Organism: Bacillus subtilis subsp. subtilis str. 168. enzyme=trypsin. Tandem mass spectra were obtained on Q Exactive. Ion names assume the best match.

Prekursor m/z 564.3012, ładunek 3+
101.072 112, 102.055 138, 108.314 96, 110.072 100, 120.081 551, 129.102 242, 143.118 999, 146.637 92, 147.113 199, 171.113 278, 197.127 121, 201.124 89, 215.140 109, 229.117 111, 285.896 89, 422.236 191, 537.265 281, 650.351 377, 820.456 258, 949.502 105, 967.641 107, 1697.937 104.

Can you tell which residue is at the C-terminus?
Lysine (K)

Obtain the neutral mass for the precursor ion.
1689.882 Da, i.e. (m/z − 1.00728) × 3.

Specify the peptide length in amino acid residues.
Peptide length = 15 residues.

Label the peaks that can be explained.
| m/z | ion |
|---|---|
| 147.113 | y1 +K |
| 422.236 | y3 +FQ |
| 537.265 | y4 +D |
| 650.351 | y5 +L |
| 820.456 | y7 +GI |
| 949.502 | y8 +E |
| 171.113 | b2 +GL |
| 129.102 | y1-H2O |
| 143.118 | a2 |
| 197.127 | LT-H2O internal |
| 201.124 | DI-CO internal |
| 215.140 | LT internal |
| 229.117 | DI internal |
| 101.072 | immonium Q |
| 102.055 | immonium E |
| 120.081 | immonium F |

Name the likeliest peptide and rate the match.
GLLTEDIEGILDFQK
Certainty: almost certain
Lower-ranked matches: none close

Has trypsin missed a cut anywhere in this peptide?
No missed cleavages.

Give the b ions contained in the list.
b2.

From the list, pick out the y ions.
y1, y3, y4, y5, y7 and y8.